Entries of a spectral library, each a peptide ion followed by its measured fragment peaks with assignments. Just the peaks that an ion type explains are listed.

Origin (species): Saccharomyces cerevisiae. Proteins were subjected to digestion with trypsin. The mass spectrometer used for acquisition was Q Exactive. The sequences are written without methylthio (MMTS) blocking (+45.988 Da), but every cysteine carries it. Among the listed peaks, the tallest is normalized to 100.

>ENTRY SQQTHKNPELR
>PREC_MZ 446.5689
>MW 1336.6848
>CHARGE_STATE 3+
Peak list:
893.491 (10) (y7)
756.438 (31) (y6)
628.341 (52) (y5)
617.322 (17) (y10-NH3++)
561.803 (9) (y9++)
553.295 (28) (y9-NH3++)
552.797 (15) (y9-H2O++)
514.298 (100) (y4)
497.776 (8) (y8++)
417.247 (9) (y3)
288.203 (63) (y2)
257.653 (24) (y4++)
216.098 (35) (b2)
199.071 (10) (b2-NH3)
175.119 (22) (y1)
110.072 (25) (imm H)
101.072 (8) (imm Q)
Match confidence: high, 99%